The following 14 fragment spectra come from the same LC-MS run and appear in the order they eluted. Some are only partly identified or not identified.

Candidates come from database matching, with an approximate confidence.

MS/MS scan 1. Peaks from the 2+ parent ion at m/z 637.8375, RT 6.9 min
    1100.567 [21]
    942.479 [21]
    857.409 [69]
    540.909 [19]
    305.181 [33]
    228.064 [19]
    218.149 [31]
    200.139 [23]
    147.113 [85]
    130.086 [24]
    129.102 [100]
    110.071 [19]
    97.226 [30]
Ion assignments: 129.102 -> y1-18 | 147.113 -> y1 | 857.409 -> b7 | 305.181 -> y3 | 218.149 -> y2 | 130.086 -> y1-17 | 200.139 -> y2-18
Best match: LDRETQNLSAK, probability 90%

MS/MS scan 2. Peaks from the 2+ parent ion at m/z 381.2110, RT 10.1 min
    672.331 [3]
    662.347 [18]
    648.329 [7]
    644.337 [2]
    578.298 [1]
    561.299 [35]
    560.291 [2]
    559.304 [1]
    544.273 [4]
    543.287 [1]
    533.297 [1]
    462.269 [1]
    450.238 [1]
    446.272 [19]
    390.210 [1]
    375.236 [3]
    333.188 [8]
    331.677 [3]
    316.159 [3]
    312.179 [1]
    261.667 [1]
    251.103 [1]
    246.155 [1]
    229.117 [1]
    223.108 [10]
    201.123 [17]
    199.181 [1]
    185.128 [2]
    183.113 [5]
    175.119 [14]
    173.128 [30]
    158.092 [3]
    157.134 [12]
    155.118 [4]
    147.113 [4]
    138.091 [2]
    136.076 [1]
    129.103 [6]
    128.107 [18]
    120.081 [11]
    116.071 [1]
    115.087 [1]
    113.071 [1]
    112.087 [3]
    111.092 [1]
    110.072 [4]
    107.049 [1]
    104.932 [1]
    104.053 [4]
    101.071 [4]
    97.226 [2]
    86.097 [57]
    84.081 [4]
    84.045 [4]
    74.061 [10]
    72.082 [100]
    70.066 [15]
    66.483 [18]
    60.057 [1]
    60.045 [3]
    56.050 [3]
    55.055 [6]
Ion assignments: 72.082 -> V immonium | 561.299 -> y5 | 173.128 -> a2 | 662.347 -> y6 | 201.123 -> b2 | 175.119 -> y1 | 74.061 -> T immonium | 333.188 -> y3 | 183.113 -> b2-18 | 84.045 -> E-18 immonium | 544.273 -> y5-17 | 112.087 -> R-17 immonium | 316.159 -> y3-17 | 331.677 -> y6^2 | 158.092 -> y1-17 | 644.337 -> y6-18 | 543.287 -> y5-18 | 229.117 -> int(EV)
Best match: VTEVTGR, probability 35%

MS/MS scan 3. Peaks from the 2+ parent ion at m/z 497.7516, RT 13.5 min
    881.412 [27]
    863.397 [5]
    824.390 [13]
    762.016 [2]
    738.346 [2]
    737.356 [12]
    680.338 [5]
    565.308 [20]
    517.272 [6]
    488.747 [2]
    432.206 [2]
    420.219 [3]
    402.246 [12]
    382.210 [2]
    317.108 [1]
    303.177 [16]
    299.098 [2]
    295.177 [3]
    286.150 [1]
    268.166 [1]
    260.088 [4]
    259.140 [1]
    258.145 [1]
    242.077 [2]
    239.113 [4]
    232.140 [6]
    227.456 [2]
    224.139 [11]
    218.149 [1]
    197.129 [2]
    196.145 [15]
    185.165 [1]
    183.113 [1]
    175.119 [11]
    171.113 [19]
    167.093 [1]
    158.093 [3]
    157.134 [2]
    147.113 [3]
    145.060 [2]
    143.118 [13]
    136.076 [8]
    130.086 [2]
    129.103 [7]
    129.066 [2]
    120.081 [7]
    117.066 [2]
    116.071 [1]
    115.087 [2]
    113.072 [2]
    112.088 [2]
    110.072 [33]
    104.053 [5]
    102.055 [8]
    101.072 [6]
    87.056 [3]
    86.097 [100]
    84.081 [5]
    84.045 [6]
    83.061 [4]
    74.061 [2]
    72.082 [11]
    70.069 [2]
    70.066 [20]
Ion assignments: 86.097 -> L/I immonium | 881.412 -> y9 | 565.308 -> y5 | 171.113 -> b2 | 303.177 -> y3 | 143.118 -> a2 | 824.390 -> y8 | 402.246 -> y4 | 737.356 -> y7 | 72.082 -> V immonium | 175.119 -> y1 | 136.076 -> Y immonium | 232.140 -> y2 | 101.072 -> int(AG-28) | 863.397 -> y9-18 | 680.338 -> y6 | 260.088 -> int(SGD) | 158.093 -> y1-17 | 432.206 -> y9-18^2 | 129.066 -> int(AG) | 145.060 -> int(GS) | 112.088 -> R-17 immonium | 488.747 -> prec-18^2 | 117.066 -> int(GS-28) | 242.077 -> int(SGD-18) | 258.145 -> b3 | 286.150 -> y3-17 | 317.108 -> int(GSGD)
Best match: LGSGDYVAGR, probability 99%

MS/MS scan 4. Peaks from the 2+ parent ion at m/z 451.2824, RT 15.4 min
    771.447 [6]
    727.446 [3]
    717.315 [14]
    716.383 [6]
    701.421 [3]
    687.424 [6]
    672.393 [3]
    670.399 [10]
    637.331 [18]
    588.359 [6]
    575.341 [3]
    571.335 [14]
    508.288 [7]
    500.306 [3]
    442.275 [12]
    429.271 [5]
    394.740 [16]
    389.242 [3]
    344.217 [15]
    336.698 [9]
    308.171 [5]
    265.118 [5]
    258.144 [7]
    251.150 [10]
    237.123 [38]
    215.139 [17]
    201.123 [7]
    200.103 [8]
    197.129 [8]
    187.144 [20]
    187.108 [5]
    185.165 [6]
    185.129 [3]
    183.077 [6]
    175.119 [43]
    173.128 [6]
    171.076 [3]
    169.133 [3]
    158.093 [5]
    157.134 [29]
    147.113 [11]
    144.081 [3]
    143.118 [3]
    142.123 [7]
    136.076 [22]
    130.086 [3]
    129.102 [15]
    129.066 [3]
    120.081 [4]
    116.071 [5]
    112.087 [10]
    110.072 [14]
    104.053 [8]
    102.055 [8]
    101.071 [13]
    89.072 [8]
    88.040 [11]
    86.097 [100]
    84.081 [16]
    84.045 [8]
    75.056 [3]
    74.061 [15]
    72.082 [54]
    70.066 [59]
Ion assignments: 86.097 -> L/I immonium | 72.082 -> V immonium | 175.119 -> y1 | 187.144 -> a2 | 215.139 -> b2 | 394.740 -> y7^2 | 74.061 -> T immonium | 344.217 -> y6^2 | 442.275 -> prec-18^2 | 670.399 -> y6-17 | 112.087 -> R-17 immonium | 197.129 -> b2-18 | 258.144 -> int(TVG) | 201.123 -> int(TV) | 687.424 -> y6 | 588.359 -> y5 | 173.128 -> int(TV-28) | 771.447 -> y7-17 | 158.093 -> y1-17 | 727.446 -> b7
Best match: LTVGSLRR, probability 80%

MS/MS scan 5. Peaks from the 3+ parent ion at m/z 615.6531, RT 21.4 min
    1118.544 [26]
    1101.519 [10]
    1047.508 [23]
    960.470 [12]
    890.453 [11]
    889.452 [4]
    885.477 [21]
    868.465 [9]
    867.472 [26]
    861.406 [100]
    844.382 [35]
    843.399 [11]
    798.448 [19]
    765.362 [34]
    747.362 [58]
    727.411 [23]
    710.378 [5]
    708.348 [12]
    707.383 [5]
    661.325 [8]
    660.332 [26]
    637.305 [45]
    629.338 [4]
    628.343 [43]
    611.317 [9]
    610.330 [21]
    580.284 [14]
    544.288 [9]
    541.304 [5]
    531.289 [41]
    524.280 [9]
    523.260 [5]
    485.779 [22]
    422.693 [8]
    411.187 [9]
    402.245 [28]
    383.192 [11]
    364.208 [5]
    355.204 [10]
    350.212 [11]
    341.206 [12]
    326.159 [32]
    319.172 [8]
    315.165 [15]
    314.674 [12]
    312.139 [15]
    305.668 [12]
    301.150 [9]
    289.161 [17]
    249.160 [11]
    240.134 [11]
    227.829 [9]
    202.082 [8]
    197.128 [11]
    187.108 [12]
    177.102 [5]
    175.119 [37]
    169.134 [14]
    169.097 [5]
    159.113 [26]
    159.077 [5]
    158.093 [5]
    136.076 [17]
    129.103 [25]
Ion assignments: 861.406 -> y7 | 747.362 -> y6 | 628.343 -> b6 | 531.289 -> y4 | 175.119 -> y1 | 844.382 -> y7-17 | 402.245 -> y3 | 159.113 -> int(SV-28) | 660.332 -> y5 | 867.472 -> b9-18 | 1118.544 -> y10 | 1047.508 -> y9 | 727.411 -> b7 | 885.477 -> b9 | 610.330 -> b6-18 | 798.448 -> b8 | 289.161 -> y2 | 187.108 -> int(SV) | 305.668 -> b6-18^2 | 960.470 -> y8 | 314.674 -> b6^2 | 843.399 -> y7-18 | 1101.519 -> y10-17 | 355.204 -> b7-18^2 | 611.317 -> b6-17 | 524.280 -> b5-17 | 301.150 -> int(NSV) | 422.693 -> y7-17^2 | 202.082 -> int(NS) | 169.097 -> int(SV-18) | 541.304 -> b5 | 158.093 -> y1-17 | 364.208 -> b7^2 | 710.378 -> b7-17 | 159.077 -> int(AS)
Best match: KNLANSVASVNSEEINR, probability 99%

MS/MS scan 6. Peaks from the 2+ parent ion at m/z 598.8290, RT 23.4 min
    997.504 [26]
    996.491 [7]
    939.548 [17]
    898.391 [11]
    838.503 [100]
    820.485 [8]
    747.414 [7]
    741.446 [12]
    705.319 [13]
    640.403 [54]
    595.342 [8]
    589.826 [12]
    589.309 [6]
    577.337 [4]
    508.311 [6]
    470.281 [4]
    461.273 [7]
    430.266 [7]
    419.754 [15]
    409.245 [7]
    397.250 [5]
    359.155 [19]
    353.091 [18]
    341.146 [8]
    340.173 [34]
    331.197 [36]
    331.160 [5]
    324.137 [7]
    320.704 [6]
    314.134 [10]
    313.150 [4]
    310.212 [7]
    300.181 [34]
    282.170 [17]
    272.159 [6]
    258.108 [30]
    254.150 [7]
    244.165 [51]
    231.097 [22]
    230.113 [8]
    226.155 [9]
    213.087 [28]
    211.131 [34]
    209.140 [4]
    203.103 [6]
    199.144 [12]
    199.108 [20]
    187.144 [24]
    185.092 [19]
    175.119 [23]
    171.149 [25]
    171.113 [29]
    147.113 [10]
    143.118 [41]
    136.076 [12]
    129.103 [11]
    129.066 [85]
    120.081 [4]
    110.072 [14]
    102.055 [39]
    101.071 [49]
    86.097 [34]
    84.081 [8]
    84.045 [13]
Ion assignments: 838.503 -> y8 | 129.066 -> b2 | 640.403 -> y6 | 244.165 -> y2 | 101.071 -> a2 | 102.055 -> E immonium | 331.197 -> y3 | 86.097 -> L/I immonium | 258.108 -> b3 | 171.113 -> int(TP-28) | 213.087 -> int(ET-18) | 231.097 -> int(ET) | 199.108 -> int(TP) | 185.092 -> int(SP) | 359.155 -> b4 | 939.548 -> y9 | 419.754 -> y8^2 | 84.045 -> E-18 immonium | 741.446 -> y7 | 589.826 -> prec-18^2 | 129.103 -> y1-18 | 147.113 -> y1 | 226.155 -> y2-18 | 230.113 -> a3 | 595.342 -> int(PTPLVS) | 84.081 -> K-17 immonium | 341.146 -> b4-18 | 820.485 -> y8-18 | 409.245 -> int(PTPL) | 461.273 -> y9-18^2 | 430.266 -> y4 | 310.212 -> int(PLV) | 203.103 -> int(ET-28) | 508.311 -> int(PTPLV) | 320.704 -> y6^2 | 331.160 -> a4 | 470.281 -> y9^2
Best match: GAETPTPLVSPK, probability 90%

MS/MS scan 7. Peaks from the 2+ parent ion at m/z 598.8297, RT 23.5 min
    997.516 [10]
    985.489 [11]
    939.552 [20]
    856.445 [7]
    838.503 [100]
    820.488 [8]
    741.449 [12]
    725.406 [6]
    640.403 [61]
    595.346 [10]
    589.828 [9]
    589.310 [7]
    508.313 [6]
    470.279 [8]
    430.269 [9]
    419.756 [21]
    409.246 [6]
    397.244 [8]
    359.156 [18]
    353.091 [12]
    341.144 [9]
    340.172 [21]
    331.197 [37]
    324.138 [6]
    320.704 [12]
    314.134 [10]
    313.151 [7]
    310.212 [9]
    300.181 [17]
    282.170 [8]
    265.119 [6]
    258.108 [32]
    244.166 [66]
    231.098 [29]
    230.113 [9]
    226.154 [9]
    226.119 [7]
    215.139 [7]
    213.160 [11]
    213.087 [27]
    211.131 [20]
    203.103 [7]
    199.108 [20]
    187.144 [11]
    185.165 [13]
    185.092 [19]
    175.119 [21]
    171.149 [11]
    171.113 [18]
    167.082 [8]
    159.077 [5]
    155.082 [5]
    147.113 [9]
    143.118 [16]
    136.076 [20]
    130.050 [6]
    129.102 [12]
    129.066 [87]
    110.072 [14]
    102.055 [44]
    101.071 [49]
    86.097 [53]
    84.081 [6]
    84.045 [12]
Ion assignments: 838.503 -> y8 | 129.066 -> b2 | 244.166 -> y2 | 640.403 -> y6 | 86.097 -> L/I immonium | 101.071 -> a2 | 102.055 -> E immonium | 331.197 -> y3 | 258.108 -> b3 | 231.098 -> int(ET) | 213.087 -> int(ET-18) | 419.756 -> y8^2 | 199.108 -> int(TP) | 939.552 -> y9 | 185.092 -> int(SP) | 359.156 -> b4 | 171.113 -> int(TP-28) | 185.165 -> int(LV-28) | 741.449 -> y7 | 129.102 -> y1-18 | 84.045 -> E-18 immonium | 320.704 -> y6^2 | 213.160 -> int(LV) | 595.346 -> int(PTPLVS) | 230.113 -> a3 | 341.144 -> b4-18 | 226.154 -> y2-18 | 147.113 -> y1 | 589.828 -> prec-18^2 | 310.212 -> int(PLV) | 430.269 -> y4 | 167.082 -> int(SP-18) | 397.244 -> int(PLVS) | 820.488 -> y8-18 | 470.279 -> y9^2 | 203.103 -> int(ET-28) | 508.313 -> int(PTPLV) | 409.246 -> int(PTPL) | 84.081 -> K-17 immonium
Best match: GAETPTPLVSPK, probability 90%

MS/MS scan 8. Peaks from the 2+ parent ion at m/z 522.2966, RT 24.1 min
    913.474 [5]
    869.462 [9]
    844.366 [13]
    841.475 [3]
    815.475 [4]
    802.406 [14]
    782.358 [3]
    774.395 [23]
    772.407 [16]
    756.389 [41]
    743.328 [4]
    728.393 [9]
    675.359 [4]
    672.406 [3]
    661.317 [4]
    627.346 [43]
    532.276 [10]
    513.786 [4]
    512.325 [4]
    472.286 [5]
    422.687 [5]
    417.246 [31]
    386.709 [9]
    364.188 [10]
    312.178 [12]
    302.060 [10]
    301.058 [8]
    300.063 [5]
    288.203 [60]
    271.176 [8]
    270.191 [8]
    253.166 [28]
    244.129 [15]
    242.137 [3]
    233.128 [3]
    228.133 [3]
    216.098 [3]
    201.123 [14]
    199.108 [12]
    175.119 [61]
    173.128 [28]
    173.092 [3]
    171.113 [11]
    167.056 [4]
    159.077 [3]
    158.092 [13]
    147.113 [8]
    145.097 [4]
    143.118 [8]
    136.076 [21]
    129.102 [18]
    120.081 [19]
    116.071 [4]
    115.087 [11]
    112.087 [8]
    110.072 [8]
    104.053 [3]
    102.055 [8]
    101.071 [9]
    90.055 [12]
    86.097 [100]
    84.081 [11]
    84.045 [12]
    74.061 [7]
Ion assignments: 86.097 -> L/I immonium | 175.119 -> y1 | 288.203 -> y2 | 627.346 -> b5 | 756.389 -> b6 | 417.246 -> y3 | 253.166 -> b2-17 | 774.395 -> y6 | 158.092 -> y1-17 | 84.045 -> E-18 immonium | 532.276 -> y4 | 728.393 -> a6 | 869.462 -> b7 | 270.191 -> b2 | 112.087 -> R-17 immonium | 102.055 -> E immonium | 271.176 -> y2-17 | 913.474 -> y7-17 | 512.325 -> b4 | 513.786 -> prec-17^2 | 661.317 -> y5 | 841.475 -> a7
Best match: IRLEDELR, probability 99%

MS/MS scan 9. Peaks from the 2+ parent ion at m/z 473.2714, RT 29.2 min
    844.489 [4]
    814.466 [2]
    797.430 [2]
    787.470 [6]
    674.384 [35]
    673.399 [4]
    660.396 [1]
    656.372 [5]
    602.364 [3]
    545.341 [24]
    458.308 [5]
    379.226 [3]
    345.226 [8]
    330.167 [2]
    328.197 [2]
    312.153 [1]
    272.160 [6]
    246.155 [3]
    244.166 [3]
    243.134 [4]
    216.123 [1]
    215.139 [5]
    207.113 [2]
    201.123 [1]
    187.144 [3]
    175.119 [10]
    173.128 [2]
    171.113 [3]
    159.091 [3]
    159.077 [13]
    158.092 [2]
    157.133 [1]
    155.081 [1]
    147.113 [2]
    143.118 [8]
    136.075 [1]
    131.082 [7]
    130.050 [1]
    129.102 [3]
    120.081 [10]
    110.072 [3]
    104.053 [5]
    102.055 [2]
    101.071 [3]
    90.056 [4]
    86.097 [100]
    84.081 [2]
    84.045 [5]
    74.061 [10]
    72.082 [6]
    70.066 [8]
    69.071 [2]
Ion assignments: no ion series assigned
Best match: no reliable match

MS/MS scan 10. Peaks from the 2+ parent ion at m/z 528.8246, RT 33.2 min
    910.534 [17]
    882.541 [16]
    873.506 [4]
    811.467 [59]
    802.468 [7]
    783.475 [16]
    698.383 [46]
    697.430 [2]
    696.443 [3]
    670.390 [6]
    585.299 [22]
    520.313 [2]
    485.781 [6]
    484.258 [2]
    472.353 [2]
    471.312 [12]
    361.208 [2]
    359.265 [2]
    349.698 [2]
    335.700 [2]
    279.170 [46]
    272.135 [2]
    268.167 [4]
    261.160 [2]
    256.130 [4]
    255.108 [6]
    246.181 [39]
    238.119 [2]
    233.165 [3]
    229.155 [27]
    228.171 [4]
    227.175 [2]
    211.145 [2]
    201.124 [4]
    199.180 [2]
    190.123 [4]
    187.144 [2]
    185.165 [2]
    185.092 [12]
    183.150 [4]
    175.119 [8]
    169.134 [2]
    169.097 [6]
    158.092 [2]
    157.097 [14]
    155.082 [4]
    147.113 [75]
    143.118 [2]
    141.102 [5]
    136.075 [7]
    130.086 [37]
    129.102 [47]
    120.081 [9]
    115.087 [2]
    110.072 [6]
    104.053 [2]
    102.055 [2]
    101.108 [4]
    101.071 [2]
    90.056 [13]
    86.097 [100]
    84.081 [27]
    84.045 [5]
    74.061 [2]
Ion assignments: 86.097 -> L/I immonium | 147.113 -> y1 | 811.467 -> b7 | 129.102 -> y1-18 | 698.383 -> b6 | 246.181 -> y2 | 130.086 -> y1-17 | 229.155 -> y2-17 | 84.081 -> K-17 immonium | 585.299 -> b5 | 910.534 -> b8 | 882.541 -> a8 | 783.475 -> a7 | 471.312 -> y8^2 | 670.390 -> a6 | 255.108 -> b2-17 | 84.045 -> E-18 immonium | 228.171 -> y2-18 | 101.108 -> K immonium | 349.698 -> b6^2 | 359.265 -> y3 | 199.180 -> int(LL-28) | 227.175 -> int(LL) | 102.055 -> E immonium | 520.313 -> prec-17^2 | 272.135 -> b2 | 472.353 -> y4
Best match: DRIAELLVK, probability 99%

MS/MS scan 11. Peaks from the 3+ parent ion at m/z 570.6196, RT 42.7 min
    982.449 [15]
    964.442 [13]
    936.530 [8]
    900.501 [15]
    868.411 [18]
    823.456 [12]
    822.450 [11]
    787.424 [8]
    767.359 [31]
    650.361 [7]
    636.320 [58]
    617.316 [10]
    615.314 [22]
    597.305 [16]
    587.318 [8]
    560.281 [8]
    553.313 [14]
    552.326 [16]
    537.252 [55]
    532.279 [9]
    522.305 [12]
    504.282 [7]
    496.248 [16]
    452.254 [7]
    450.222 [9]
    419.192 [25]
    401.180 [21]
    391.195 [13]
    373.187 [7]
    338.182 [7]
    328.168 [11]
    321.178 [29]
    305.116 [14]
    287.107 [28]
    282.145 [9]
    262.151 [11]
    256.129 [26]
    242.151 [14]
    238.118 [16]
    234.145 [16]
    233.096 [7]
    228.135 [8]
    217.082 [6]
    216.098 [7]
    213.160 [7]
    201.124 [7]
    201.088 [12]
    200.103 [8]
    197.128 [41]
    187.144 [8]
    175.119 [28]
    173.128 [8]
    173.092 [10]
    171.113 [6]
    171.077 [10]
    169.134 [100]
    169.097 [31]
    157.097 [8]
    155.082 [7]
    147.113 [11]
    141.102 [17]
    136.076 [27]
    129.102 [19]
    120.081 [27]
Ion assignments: 169.134 -> a2 | 636.320 -> y6 | 537.252 -> y5 | 197.128 -> b2 | 169.097 -> int(PA) | 767.359 -> y7 | 321.178 -> y3 | 136.076 -> Y immonium | 256.129 -> int(PAS) | 419.192 -> int(PASY) | 615.314 -> b6 | 129.102 -> y1-18 | 868.411 -> y8 | 141.102 -> int(PA-28) | 597.305 -> b6-18 | 238.118 -> int(PAS-18) | 234.145 -> y2 | 982.449 -> y9 | 964.442 -> y9-18 | 391.195 -> int(YIN) | 147.113 -> y1 | 532.279 -> int(PASYI) | 450.222 -> y4 | 228.135 -> int(IN) | 587.318 -> a6 | 216.098 -> int(NT) | 452.254 -> b5 | 233.096 -> int(TM) | 217.082 -> int(SE)
Best match: PVPASYINTMVSESSK, probability 90%

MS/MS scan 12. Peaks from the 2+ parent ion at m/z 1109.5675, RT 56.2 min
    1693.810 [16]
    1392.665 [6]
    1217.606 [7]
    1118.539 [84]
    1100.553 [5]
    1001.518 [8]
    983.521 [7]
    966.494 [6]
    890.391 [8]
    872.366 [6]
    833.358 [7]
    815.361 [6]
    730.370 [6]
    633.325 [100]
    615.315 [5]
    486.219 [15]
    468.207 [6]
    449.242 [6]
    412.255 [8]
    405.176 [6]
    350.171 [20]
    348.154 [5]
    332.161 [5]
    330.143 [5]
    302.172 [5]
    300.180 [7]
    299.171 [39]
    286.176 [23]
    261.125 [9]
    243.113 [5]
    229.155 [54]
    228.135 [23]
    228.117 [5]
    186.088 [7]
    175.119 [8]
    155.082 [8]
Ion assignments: 633.325 -> y6 | 1118.539 -> y11 | 229.155 -> y2 | 299.171 -> b3 | 228.135 -> int(NL) | 286.176 -> y3 | 486.219 -> int(PSATE) | 155.082 -> int(GP) | 1001.518 -> b11 | 1217.606 -> y12 | 186.088 -> b2 | 983.521 -> b11-18 | 405.176 -> int(PSYG) | 449.242 -> y4 | 730.370 -> b8 | 1100.553 -> prec-18^2 | 615.315 -> y6-18 | 302.172 -> int(LST) | 330.143 -> int(PSY-18) | 348.154 -> int(PSY)
Best match: ANLSTGSVSLAVPSATEPSYGPI, probability 90%

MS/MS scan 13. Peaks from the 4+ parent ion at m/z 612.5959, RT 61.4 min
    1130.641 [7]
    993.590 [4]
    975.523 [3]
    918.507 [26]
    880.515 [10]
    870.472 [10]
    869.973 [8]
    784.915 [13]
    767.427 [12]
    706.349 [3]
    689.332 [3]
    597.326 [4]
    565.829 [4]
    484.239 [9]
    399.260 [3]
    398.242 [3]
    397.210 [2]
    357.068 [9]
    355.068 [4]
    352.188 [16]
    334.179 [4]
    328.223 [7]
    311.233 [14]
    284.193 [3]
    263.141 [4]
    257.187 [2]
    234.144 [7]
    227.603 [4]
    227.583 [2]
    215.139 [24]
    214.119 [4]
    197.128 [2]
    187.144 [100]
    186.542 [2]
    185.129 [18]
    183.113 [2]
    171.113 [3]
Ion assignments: 187.144 -> a2 | 918.507 -> y17^2 | 215.139 -> b2 | 185.129 -> int(LA) | 784.915 -> y14^2 | 767.427 -> y7 | 880.515 -> y8 | 870.472 -> y16^2+i | 484.239 -> y4 | 869.973 -> y16^2 | 234.144 -> y2 | 328.223 -> b3 | 1130.641 -> y10 | 597.326 -> y5 | 993.590 -> y9 | 565.829 -> y10^2 | 214.119 -> int(VN) | 975.523 -> y18^2 | 398.242 -> int(LAVN) | 399.260 -> b4 | 171.113 -> int(AV) | 397.210 -> y3 | 197.128 -> b2-18
Best match: TILAVNPGISDVHHLLGIISYSK, probability 99%

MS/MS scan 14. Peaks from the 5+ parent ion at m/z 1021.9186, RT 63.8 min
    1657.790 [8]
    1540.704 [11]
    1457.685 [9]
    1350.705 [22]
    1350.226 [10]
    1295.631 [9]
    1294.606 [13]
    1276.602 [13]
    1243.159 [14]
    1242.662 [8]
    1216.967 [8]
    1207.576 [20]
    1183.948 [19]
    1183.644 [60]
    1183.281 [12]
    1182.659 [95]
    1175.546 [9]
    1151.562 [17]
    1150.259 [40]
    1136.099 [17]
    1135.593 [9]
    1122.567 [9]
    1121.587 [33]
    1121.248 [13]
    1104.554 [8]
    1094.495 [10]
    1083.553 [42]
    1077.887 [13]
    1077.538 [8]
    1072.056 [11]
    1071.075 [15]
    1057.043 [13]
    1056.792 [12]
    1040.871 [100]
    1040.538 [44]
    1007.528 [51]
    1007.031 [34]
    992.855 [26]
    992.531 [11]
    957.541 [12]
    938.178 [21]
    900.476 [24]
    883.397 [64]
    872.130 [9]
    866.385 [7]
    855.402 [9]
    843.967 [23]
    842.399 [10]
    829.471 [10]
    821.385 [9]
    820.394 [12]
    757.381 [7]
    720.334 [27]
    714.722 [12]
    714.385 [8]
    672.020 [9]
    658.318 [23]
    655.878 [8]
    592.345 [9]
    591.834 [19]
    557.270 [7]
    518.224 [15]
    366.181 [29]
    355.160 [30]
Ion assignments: no ion series assigned
Best match: no confident match

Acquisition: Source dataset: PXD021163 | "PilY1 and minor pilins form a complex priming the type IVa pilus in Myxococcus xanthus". organism=Myxococcus xanthus DK 1622. Sample conditions: strain: DK1622 derivative. Proteins were cut into peptides with trypsin. Instrument used: Q Exactive.